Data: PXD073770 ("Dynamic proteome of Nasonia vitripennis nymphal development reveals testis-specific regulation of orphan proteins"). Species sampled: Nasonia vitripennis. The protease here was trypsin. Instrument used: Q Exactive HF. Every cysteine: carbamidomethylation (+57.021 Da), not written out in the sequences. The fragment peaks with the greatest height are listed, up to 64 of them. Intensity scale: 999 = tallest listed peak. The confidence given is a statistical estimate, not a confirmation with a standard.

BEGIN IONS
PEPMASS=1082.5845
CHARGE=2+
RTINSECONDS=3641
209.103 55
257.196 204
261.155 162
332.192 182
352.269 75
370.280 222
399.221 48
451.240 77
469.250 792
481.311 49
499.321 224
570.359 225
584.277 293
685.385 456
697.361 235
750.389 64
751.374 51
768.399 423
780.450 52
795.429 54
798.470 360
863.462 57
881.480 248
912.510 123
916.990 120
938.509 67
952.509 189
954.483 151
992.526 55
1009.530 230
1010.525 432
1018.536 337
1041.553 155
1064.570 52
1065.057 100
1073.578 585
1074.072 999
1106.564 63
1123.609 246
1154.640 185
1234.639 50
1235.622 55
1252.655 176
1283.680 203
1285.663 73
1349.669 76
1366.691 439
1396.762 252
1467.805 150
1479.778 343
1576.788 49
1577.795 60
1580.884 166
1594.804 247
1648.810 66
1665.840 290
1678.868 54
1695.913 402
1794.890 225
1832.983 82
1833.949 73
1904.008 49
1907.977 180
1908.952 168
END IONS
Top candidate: KKLEADINELEIALDHANK, probability 0.99
PTMs: none
Elemental formula: C94H158N26O32
Theoretical neutral mass: 2163.1535 Da
Share of listed intensity explained: 93%
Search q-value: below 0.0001
Annotation:
mz,ion
1074.07,precursor-NH3++
469.25,y(4)
1073.58,precursor-H2O++
685.39,b(6)
1366.69,y(12)
1010.53,y(9)
768.40,y(7)
1695.91,b(15)
798.47,b(7)
1479.78,y(13)
1018.54,y(18)++
584.28,y(5)
1665.84,y(15)
1396.76,b(12)
881.48,y(8)
1594.80,y(14)
1123.61,y(10)
697.36,y(6)
1009.53,b(18)++
1794.89,y(16)
570.36,b(5)
499.32,b(4)
370.28,b(3)
257.20,b(2)
1283.68,b(11)
952.51,b(17)++
1154.64,b(10)
332.19,y(3)
1907.98,y(17)
1252.66,y(11)
1580.88,b(14)
261.16,y(2)
1041.55,b(9)
954.48,y(17)++
1467.81,b(13)
912.51,b(8)
916.99,b(16)++
1832.98,b(16)
451.24,y(4)-H2O
1349.67,y(12)-NH3
352.27,b(3)-H2O
1648.81,y(15)-NH3
750.39,y(7)-H2O
1577.80,y(14)-H2O isotope
1235.62,y(11)-NH3
209.10,int. HA
751.37,y(7)-NH3
1234.64,y(11)-H2O
1576.79,y(14)-H2O
1904.01,b(17)
481.31,b(4)-H2O